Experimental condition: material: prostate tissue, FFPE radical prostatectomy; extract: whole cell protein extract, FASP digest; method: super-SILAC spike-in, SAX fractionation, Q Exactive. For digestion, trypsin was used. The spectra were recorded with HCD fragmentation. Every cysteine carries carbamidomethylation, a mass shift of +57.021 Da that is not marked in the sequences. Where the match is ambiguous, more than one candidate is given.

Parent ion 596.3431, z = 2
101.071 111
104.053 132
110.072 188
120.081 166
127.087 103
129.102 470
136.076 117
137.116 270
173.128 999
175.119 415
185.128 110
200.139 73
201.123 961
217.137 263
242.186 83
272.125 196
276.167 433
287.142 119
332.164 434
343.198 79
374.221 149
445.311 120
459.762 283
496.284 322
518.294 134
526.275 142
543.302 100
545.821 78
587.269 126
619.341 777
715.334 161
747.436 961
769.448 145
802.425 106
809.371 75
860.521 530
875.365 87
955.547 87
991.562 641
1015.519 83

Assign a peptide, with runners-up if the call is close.
TVMIKTIETR
Probability: 0.99

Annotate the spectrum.
104.053 immonium M, 173.128 a2, 175.119 y1, 201.123 b2, 242.186 internal IK, 276.167 y2, 332.164 b3, 374.221 y6(2+), 496.284 y8(2+), 518.294 y4, 545.821 y9(2+), 619.341 y5, 747.436 y6, 860.521 y7, 991.562 y8